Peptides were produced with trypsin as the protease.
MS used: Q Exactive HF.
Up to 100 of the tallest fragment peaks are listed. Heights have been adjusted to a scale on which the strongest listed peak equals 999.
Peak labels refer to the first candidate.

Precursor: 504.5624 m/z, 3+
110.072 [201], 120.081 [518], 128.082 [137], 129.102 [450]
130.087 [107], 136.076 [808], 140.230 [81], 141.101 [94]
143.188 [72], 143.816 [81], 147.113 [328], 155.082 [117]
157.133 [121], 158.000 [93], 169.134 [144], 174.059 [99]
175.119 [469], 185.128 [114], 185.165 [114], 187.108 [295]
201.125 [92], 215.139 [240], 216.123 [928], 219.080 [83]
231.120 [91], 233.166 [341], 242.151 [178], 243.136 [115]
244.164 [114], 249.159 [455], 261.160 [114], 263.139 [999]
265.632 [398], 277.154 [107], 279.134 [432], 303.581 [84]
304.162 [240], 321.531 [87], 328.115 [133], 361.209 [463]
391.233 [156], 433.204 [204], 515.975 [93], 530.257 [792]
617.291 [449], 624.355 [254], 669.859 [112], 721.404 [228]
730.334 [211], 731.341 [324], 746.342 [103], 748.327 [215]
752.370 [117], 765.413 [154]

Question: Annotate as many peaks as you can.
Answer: 120.081 -> Imm-F, 175.119 -> y1, 233.166 -> a2, 261.160 -> b2, 265.632 -> y4^2, 304.162 -> y2, 433.204 -> y3, 530.257 -> y4, 617.291 -> y5, 746.342 -> b7-H2O, 748.327 -> y6

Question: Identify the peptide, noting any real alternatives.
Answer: FLEESASMSPEER, probability 99%

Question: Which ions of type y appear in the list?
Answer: y1, y2, y3, y4, y5 and y6.

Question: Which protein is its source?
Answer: Ubiquitin carboxyl-terminal hydrolase isozyme L3 (UCHL3, Q2TBG8), residues 122 to 134.